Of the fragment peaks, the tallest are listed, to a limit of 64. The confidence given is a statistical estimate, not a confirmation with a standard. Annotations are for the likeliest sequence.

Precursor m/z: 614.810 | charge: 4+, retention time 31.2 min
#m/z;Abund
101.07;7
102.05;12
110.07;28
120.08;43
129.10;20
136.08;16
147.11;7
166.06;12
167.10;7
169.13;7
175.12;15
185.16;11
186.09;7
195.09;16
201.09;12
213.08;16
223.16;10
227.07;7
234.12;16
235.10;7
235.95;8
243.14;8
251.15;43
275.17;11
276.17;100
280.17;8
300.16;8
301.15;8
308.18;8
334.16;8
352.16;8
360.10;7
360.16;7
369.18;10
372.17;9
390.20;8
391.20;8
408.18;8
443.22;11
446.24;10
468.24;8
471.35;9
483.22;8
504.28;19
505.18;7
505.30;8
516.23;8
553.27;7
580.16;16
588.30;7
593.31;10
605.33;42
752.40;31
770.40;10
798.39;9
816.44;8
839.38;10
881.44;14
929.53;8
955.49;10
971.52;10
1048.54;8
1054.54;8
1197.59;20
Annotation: [(175.12, "y(1)"), (276.17, "y(2)"), (391.20, "y(3)"), (504.28, "y(4)"), (605.33, "y(5)"), (752.40, "y(6)"), (881.44, "y(7)"), (251.15, "b(2)"), (308.18, "b(3)"), (1048.54, "b(9)"), (588.30, "y(5)-NH3"), (223.16, "a(2)"), (167.10, "internal HG-CO"), (195.09, "internal HG"), (300.16, "internal GLE"), (102.05, "immonium E"), (110.07, "immonium H"), (120.08, "immonium F")]
Peptide call: IHGLENRVEVGQDQEFTIDTR
Conf.: 99%
Monoisotopic mass: 2455.2092 Da | Bond coverage: 10 of 20 | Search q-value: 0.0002 | Species: Oryctolagus cuniculus | Precursor neutral mass: 2455.211 Da

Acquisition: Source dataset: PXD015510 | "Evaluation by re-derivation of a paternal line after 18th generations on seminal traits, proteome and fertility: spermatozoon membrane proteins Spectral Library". Organism of origin: Oryctolagus cuniculus cuniculus. The study asks whether 18 generations of selection for daily growth in a paternal rabbit line changed seminal traits, seminal plasma and sperm proteome, and fertility, comparing two groups re-derived from vitrified embryos. This dataset is the spectral library for spermatozoon membrane proteins, built from a pool of all membrane samples. Sample conditions: strain: paternal line R; material: spermatozoa. Digestion: trypsin. Acquisition was done on TripleTOF 5600.